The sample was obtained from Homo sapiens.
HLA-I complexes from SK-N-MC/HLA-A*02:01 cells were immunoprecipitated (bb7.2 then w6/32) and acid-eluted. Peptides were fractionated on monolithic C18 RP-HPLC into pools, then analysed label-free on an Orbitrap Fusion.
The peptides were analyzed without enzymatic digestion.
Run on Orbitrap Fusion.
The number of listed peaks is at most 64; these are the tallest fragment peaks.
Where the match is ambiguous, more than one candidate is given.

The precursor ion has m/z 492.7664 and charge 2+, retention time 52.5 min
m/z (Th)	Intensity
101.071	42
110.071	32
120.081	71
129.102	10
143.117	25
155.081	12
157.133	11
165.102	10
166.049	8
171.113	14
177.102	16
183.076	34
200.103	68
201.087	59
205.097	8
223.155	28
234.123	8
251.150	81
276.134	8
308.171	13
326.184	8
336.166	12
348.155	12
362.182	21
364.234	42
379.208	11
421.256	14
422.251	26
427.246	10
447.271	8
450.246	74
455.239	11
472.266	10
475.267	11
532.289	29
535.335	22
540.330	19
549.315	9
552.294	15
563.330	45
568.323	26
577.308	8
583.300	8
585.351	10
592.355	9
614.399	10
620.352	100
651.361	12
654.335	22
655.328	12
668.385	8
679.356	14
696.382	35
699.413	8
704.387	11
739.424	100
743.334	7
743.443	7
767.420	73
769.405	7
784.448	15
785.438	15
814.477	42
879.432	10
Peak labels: {"imm. Q": 101.07, "imm. H": 110.07, "imm. F": 120.08, "b2-NH3": 183.08, "b2": 200.10, "y2-NH3": 201.09, "int HIG": 308.17, "y3-NH3": 348.16, "int LHI": 364.23, "int QLH": 379.21, "int LHIG": 421.26, "a4": 422.25, "b4": 450.25, "int HIGF": 455.24, "a5": 535.34, "b5": 563.33, "a6": 592.36, "b6": 620.35, "a7": 739.42, "b7": 767.42, "y7": 785.44}
Call: AQLHIGFQA, probability 99%
PTMs: none; Elemental formula: C45H69N13O12; Theoretical neutral mass: 983.5189 Da; Share of listed intensity explained: 57%; From protein: Ubiquitin-like modifier-activating enzyme 1 (UBA1, P22314); Precursor neutral mass: 983.518 Da; Stretches of unproven order: A1-Q2, L3-H4, Q8-A9